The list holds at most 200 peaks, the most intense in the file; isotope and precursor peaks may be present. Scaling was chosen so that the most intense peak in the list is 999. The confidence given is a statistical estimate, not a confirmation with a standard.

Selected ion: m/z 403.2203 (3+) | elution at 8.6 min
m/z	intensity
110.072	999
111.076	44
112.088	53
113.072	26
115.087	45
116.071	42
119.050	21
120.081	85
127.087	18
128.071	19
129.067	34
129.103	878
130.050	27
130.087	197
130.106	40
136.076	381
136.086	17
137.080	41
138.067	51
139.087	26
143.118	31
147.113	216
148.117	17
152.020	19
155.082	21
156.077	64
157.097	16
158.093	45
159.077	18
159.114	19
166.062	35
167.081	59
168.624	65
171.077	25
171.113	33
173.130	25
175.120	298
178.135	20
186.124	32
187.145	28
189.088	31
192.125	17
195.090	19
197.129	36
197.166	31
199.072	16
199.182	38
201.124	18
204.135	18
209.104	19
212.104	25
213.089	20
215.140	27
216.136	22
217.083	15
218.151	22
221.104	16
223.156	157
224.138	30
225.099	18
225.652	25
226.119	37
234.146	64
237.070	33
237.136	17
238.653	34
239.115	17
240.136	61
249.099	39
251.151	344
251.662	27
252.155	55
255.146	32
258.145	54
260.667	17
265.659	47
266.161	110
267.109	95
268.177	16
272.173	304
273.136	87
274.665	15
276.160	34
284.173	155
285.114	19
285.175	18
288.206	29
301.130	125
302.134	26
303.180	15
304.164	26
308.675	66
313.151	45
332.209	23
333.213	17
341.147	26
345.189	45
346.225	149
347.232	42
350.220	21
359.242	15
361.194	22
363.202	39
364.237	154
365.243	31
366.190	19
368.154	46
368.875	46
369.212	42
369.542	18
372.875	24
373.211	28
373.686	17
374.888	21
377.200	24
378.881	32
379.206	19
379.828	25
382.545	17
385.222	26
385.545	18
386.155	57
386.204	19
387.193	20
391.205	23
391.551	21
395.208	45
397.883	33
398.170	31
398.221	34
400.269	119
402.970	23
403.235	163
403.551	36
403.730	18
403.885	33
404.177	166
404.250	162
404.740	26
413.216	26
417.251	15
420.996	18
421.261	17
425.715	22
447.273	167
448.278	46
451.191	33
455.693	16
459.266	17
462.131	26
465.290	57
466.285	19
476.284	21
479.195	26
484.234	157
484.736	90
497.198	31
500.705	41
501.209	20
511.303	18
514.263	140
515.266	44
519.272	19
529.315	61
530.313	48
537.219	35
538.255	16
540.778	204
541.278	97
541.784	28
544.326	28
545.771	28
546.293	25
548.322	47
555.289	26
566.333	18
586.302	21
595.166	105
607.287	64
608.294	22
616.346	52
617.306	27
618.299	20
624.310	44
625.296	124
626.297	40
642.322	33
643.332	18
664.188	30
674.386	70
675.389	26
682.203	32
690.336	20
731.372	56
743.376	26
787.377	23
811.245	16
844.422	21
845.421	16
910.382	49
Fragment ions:
y1	147.113
y2	284.173
y3	413.216
y4	514.263
y5	642.322
y6	743.376
y7	844.422
b2	251.151
b3	364.237
b4	465.290
b5	566.333
b7²⁺	398.221
y1-H2O	129.103
y1-NH3	130.087
y2-H2O	266.161
y3-H2O	395.208
y5-H2O	624.310
y5-NH3	625.296
y5-NH3²⁺	313.151
b3-H2O	346.225
b4-H2O	447.273
b4-H2O²⁺	224.138
b5-H2O	548.322
b5-H2O²⁺	274.665
a2	223.156
immonium H	110.072
immonium H M+1	111.076
y1-H2O M+1	130.106
y1 M+1	148.117
b2 M+1	252.155
y2 M+1	285.175
b3-H2O M+1	347.232
b3 M+1	365.243
b4-H2O M+1	448.278
y4 M+1	515.266
y5-NH3 M+1	626.297
y7 M+1	845.421
Putative peptide: HLITTQTEHK
Assignment confidence: 99%
PTMs: none
Precursor error: +2.8 ppm
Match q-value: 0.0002
Protein: Cysteine desulfurase (NFS1, Q9Y697)
Residues: 148-157
Measured neutral mass: 1206.639 Da
Order taken from the database: H1-L2

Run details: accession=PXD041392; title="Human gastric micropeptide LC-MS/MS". The sample under study is from Homo sapiens. Protease: trypsin. Instrument used: Orbitrap Fusion Lumos.